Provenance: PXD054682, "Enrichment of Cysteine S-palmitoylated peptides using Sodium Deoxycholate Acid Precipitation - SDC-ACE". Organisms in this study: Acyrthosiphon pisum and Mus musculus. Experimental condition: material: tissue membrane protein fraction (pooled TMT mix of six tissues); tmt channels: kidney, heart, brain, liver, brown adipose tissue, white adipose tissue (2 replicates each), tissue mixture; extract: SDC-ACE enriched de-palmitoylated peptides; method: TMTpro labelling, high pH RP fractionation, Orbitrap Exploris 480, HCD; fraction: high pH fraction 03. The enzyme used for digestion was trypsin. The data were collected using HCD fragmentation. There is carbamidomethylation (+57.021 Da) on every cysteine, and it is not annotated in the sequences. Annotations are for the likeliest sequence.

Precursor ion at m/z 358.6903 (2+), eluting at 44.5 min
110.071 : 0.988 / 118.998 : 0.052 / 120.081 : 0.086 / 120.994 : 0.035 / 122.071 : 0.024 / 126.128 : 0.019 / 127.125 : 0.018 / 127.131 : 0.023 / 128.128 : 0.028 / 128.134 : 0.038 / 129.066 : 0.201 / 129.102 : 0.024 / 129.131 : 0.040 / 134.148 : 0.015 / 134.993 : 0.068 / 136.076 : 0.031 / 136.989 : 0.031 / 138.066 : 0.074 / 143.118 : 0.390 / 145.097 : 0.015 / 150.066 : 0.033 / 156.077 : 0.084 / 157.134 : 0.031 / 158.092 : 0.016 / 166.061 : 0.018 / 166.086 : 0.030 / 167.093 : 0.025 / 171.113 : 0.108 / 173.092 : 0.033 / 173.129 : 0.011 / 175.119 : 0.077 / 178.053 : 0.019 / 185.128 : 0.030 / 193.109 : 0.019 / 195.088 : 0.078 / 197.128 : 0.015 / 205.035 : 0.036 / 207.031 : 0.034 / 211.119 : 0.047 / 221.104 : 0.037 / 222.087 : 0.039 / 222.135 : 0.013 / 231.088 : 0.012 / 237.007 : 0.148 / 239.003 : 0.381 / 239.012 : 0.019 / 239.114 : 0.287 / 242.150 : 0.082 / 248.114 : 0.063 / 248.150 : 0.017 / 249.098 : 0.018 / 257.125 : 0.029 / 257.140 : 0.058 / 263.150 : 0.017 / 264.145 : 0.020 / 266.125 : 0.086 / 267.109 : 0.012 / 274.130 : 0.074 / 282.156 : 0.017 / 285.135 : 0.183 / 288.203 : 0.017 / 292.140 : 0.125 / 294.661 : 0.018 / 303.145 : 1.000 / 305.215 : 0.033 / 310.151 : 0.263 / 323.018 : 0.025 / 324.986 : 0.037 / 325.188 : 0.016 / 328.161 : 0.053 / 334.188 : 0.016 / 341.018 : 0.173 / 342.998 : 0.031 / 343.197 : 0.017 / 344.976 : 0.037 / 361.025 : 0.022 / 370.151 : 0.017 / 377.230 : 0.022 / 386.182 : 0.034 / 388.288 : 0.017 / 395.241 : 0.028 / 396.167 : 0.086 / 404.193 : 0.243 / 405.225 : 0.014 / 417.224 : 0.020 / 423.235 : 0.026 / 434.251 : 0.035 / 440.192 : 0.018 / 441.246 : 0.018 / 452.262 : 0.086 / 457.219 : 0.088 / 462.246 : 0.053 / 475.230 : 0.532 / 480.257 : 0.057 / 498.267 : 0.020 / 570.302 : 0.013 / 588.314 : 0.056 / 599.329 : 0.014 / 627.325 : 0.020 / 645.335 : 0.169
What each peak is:
110.07: immonium H
120.08: immonium F
129.07: b2
143.12: internal GI-CO
145.10: internal AT-CO
157.13: internal IA-CO
166.09: y1
171.11: internal GI
173.09: internal AT
185.13: internal IA
211.12: internal TH-CO
221.10: internal TH-H2O
239.11: internal TH
242.15: b3
285.14: y2-H2O
292.14: internal ATH-H2O
294.66: y5++
303.15: y2
310.15: internal ATH
343.20: internal GIAT
386.18: y3-H2O
404.19: y3
423.24: internal IATH
457.22: y4-H2O
475.23: y4
570.30: y5-H2O
588.31: y5
627.33: y6-H2O
645.34: y6
Peptide: AGIATHF [99%]
PTMs: none
Molecular formula: C33H49N9O9
Mass error: +1.0 ppm
Intensity explained: 63%
Bonds covered: 6 of 6
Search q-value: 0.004
Protein match: 3-hydroxyisobutyryl-CoA hydrolase, mitochondrial (Hibch, Q8QZS1)
Position in protein: 209-215
Protein's organism: Mus musculus
Measured neutral mass: 715.366 Da
Order not fixed by the main ion series: none